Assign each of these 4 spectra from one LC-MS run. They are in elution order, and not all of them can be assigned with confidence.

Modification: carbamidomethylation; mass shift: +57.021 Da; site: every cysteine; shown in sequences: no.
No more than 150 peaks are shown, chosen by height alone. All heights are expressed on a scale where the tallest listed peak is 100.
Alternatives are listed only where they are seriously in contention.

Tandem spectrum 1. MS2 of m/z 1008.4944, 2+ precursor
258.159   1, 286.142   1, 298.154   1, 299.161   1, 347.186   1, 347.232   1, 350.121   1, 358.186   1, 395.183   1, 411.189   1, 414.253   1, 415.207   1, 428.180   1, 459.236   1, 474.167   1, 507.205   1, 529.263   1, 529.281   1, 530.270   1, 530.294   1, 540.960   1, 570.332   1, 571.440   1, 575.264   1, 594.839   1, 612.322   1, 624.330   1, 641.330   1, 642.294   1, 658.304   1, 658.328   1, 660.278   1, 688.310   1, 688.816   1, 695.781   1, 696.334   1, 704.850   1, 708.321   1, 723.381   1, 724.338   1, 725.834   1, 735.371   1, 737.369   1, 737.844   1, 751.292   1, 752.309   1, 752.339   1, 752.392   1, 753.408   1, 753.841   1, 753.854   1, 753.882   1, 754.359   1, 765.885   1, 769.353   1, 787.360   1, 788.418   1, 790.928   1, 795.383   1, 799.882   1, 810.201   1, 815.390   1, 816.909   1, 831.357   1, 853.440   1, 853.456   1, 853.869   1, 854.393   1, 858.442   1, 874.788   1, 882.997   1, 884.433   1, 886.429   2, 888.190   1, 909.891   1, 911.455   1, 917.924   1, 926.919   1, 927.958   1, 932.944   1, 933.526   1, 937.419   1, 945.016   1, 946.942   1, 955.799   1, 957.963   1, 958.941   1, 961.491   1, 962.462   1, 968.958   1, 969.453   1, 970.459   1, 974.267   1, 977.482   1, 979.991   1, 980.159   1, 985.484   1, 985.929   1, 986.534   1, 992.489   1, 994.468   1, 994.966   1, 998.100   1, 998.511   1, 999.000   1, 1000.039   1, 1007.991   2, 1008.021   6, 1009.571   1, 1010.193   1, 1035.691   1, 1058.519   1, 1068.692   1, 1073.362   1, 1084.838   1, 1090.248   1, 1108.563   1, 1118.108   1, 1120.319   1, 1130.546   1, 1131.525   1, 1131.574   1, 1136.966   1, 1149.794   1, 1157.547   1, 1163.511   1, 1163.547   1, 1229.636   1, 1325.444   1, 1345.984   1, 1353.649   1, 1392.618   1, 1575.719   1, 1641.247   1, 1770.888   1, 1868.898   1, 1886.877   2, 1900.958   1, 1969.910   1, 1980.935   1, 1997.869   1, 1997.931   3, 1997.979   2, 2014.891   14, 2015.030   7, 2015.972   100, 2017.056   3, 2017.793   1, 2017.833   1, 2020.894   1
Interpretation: KWVDEEVNYTQNYLSK - tentative
Annotation:
m/z 347.232: y3
m/z 624.330: y5
m/z 752.392: y6
m/z 853.440: y7
m/z 1130.546: y9
m/z 1229.636: y10
m/z 414.253: b3
m/z 529.281: b4
m/z 658.328: b5
m/z 787.360: b6
m/z 886.429: b7
m/z 1163.547: b9
m/z 1392.618: b11
m/z 753.841: b12++
m/z 735.371: y6-NH3
m/z 998.511: y8-H2O
m/z 298.154: b2-NH3
m/z 769.353: b6-H2O
m/z 688.310: b11-NH3++
m/z 926.919: b15-NH3++
m/z 2015.972: precursor
m/z 688.816: b11-NH3++ isotope

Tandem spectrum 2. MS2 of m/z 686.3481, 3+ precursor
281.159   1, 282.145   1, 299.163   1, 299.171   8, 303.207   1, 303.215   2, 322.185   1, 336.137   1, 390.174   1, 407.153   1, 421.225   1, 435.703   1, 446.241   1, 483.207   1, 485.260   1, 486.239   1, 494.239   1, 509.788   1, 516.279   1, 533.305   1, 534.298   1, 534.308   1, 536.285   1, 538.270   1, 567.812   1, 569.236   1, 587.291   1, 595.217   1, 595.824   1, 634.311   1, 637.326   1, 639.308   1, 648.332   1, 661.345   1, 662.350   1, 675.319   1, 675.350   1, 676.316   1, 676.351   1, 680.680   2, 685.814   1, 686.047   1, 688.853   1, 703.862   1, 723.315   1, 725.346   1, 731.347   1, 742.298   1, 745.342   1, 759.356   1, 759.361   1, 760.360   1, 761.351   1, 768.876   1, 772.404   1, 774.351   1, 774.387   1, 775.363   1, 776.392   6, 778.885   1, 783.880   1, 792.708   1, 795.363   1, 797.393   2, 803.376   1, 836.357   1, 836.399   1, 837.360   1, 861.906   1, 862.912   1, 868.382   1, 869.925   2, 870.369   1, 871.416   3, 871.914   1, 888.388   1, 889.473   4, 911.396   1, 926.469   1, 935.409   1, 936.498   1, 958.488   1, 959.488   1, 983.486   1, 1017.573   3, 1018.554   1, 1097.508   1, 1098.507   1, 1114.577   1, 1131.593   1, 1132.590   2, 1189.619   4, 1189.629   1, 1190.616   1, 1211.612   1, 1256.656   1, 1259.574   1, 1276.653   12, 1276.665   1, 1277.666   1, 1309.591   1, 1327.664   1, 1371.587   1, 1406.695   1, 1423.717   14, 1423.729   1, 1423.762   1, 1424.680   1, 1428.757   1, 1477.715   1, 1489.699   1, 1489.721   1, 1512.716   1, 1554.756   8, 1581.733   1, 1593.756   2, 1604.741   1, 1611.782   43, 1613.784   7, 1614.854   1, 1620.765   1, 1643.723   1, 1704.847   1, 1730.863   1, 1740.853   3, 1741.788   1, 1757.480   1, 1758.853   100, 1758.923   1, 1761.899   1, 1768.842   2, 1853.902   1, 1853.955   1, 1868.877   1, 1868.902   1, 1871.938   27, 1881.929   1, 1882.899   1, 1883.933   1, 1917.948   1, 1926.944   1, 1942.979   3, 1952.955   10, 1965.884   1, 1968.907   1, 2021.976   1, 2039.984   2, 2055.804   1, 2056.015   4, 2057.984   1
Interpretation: NAIFGMFSGDKINETEKR - firm
Formula: C89H141N25O29S | Monoisotopic mass: 2056.0048 Da | Precursor mass error: +8.6 ppm | From protein: Glucose-6-phosphate isomerase (pgi, A0A3M7LCY7)
Annotation:
m/z 303.215: y2
m/z 533.305: y4
m/z 776.392: y6
m/z 889.473: y7
m/z 1017.573: y8
m/z 1132.590: y9
m/z 1189.619: y10
m/z 1276.653: y11
m/z 1423.717: y12
m/z 1554.756: y13
m/z 1611.782: y14
m/z 1758.853: y15
m/z 1871.938: y16
m/z 1942.979: y17
m/z 648.332: y17+++
m/z 299.171: b3
m/z 446.241: b4
m/z 634.311: b6
m/z 1882.899: b17
m/z 516.279: y4-NH3
m/z 759.356: y6-NH3
m/z 1114.577: y9-H2O
m/z 1406.695: y12-NH3
m/z 768.876: y13-H2O++
m/z 1593.756: y14-H2O
m/z 797.393: y14-H2O++
m/z 1740.853: y15-H2O
m/z 871.416: y15-NH3++
m/z 281.159: b3-H2O
m/z 282.145: b3-NH3
m/z 486.239: b5-NH3
m/z 336.137: FGM internal
m/z 483.207: FGMF internal
m/z 534.308: y4 isotope
m/z 760.360: y6-NH3 isotope
m/z 871.914: y15-NH3++ isotope
m/z 1190.616: y10 isotope
m/z 1277.666: y11 isotope

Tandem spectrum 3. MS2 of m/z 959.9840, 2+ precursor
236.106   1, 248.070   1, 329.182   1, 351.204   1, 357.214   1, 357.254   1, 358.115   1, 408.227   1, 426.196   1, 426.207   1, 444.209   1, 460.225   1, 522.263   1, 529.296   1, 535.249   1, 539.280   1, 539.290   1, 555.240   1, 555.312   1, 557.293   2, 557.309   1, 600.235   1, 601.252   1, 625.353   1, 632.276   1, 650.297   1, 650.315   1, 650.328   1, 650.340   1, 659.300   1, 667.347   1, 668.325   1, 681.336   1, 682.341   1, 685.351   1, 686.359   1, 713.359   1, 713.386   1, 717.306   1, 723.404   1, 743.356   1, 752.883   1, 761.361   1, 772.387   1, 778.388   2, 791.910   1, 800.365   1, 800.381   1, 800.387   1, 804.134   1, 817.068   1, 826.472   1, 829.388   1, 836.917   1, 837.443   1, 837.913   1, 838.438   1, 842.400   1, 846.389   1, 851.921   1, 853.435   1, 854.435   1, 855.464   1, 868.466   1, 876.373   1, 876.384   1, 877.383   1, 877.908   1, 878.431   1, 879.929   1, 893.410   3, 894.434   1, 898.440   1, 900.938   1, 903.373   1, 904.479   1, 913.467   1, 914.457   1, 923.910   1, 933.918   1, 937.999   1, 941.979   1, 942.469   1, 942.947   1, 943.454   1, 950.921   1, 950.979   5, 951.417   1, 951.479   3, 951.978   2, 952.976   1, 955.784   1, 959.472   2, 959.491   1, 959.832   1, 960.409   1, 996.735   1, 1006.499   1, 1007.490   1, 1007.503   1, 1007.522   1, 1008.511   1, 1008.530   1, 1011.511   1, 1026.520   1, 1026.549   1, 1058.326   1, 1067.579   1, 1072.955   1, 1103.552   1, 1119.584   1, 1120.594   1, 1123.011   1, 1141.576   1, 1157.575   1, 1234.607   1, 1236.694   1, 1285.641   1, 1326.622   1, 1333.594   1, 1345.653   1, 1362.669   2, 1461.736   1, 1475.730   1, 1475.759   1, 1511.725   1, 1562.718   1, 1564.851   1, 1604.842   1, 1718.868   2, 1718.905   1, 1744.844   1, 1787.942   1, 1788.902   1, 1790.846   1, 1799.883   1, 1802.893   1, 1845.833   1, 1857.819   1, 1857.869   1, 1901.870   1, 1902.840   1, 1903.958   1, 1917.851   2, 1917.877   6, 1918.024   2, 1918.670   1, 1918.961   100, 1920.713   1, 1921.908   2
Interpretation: EAKDIQDLIDQQNGGFK - good
Formula: C82H131N23O30 | Monoisotopic mass: 1917.9432 Da | Precursor mass error: +5.3 ppm
Annotation:
m/z 351.204: y3
m/z 408.227: y4
m/z 522.263: y5
m/z 650.328: y6
m/z 778.388: y7
m/z 893.410: y8
m/z 1006.499: y9
m/z 1119.584: y10
m/z 1234.607: y11
m/z 1362.669: y12
m/z 1475.759: y13
m/z 1718.868: y15
m/z 329.182: b3
m/z 444.209: b4
m/z 557.293: b5
m/z 685.351: b6
m/z 800.381: b7
m/z 913.467: b8
m/z 1026.549: b9
m/z 1141.576: b10
m/z 1511.725: b13
m/z 761.361: y7-NH3
m/z 876.384: y8-NH3
m/z 1345.653: y12-NH3
m/z 426.196: b4-H2O
m/z 539.280: b5-H2O
m/z 667.347: b6-H2O
m/z 668.325: b6-NH3
m/z 1008.530: b9-H2O
m/z 529.296: a5
m/z 772.387: a7
m/z 950.979: precursor-H2O++
m/z 1918.961: precursor
m/z 686.359: b6 isotope
m/z 877.383: y8-NH3 isotope
m/z 951.479: precursor-H2O++ isotope
m/z 951.978: precursor-H2O++ 2nd isotope
m/z 1007.503: y9 isotope
m/z 1120.594: y10 isotope

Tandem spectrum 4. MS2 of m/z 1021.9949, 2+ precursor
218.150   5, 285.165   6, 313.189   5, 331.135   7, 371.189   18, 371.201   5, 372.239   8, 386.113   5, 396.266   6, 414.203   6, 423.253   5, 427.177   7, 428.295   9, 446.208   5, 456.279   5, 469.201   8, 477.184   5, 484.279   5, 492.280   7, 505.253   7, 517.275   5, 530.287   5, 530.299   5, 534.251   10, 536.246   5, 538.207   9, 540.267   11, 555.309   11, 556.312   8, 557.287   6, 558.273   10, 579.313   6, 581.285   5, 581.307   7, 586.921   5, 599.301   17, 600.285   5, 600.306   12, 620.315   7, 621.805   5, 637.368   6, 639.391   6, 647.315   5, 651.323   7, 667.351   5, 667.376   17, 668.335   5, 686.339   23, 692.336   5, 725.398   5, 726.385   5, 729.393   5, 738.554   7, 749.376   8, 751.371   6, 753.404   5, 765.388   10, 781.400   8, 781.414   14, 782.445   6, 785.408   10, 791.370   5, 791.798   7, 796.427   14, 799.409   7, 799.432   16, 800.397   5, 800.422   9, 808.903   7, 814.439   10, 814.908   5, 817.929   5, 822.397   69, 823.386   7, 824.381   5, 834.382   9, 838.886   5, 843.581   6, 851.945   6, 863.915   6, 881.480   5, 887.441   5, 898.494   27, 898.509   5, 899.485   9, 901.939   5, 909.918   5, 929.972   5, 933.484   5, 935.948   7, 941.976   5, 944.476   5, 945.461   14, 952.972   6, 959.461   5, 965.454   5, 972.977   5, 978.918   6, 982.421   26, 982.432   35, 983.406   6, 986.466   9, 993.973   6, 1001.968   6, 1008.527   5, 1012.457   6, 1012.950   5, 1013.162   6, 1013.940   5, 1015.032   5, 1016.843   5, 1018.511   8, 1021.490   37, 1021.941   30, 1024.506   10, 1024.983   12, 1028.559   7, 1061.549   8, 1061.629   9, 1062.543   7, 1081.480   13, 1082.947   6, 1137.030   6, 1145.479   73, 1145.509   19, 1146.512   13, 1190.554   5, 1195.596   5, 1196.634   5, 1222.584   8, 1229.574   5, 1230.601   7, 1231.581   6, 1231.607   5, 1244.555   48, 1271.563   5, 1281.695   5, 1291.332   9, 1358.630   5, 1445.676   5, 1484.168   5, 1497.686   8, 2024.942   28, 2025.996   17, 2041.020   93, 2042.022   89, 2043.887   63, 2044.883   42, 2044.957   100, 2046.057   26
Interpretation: LQELDSLVYCPM(ox)QFQR - good
Formula: C89H139N23O28S2 | Monoisotopic mass: 2041.9601 Da | Precursor mass error: +7.4 ppm
Annotation:
m/z 822.397: y6
m/z 982.421: y7
m/z 1145.479: y8
m/z 1244.555: y9
m/z 965.454: y15++
m/z 371.189: b3
m/z 484.279: b4
m/z 599.301: b5
m/z 686.339: b6
m/z 799.409: b7
m/z 898.494: b8
m/z 1061.549: b9
m/z 285.165: y2-H2O
m/z 1081.480: y8-CH4SO
m/z 581.285: b5-H2O
m/z 668.335: b6-H2O
m/z 781.414: b7-H2O
m/z 456.279: a4
m/z 600.306: b5 isotope
m/z 1062.543: b9 isotope

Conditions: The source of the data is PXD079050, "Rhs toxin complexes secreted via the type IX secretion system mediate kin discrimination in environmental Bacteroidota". Source species: Chryseobacterium nematophagum. Peptides were produced with trypsin as the protease. What were the spectra measured on? timsTOF HT.